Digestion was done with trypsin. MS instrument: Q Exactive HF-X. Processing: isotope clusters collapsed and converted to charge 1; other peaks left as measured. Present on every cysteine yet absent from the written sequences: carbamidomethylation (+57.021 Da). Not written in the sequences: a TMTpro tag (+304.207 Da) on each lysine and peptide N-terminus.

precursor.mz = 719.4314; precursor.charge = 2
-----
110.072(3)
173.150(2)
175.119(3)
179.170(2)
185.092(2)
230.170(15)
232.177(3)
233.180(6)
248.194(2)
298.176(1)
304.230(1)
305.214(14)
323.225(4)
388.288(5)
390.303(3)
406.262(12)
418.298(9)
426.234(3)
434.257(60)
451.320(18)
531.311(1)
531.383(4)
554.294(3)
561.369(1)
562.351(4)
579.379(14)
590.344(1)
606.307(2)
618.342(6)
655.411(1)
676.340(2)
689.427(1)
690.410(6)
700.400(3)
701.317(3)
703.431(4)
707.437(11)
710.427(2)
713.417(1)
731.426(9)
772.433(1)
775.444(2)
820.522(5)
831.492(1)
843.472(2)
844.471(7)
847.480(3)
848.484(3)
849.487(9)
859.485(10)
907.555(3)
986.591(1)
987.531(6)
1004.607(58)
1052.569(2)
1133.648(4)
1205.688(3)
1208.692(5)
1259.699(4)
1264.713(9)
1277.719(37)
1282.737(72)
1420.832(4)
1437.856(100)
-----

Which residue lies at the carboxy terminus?
K = lysine.

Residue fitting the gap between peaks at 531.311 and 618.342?
The spacing of 87.031 matches serine (S), whose residue mass is 87.032.

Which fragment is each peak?
298.176 [int(PSL)]; 305.214 [cleaved tag]; 406.262 [a1]; 426.234 [int(PSLQ)]; 434.257 [b1]; 451.320 [y1]; 531.311 [b2]; 554.294 [int(PSLQQ)]; 561.369 [y2-H2O]; 562.351 [y2-NH3]; 579.379 [y2]; 590.344 [a3]; 618.342 [b3]; 689.427 [y3-H2O]; 690.410 [y3-NH3]; 703.431 [a4]; 707.437 [y3]; 710.427 [parent-H2O++]; 713.417 [b4-H2O]; 731.426 [b4]; 820.522 [y4]; 831.492 [a5]; 859.485 [b5]; 907.555 [y5]; 986.591 [y6-H2O]; 1004.607 [y6]; 1437.856 [parent]

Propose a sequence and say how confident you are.
- EPSLQQK (confidence 99%)

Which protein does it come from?
Signal transducer and activator of transcription 5B-like (LOC103055715, A0A9F2WGR4), residues 201 to 207.

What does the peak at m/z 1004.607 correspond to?
m/z 1004.607 corresponds to y6, i.e. the last 6 residues (PSLQQK), charge 1+.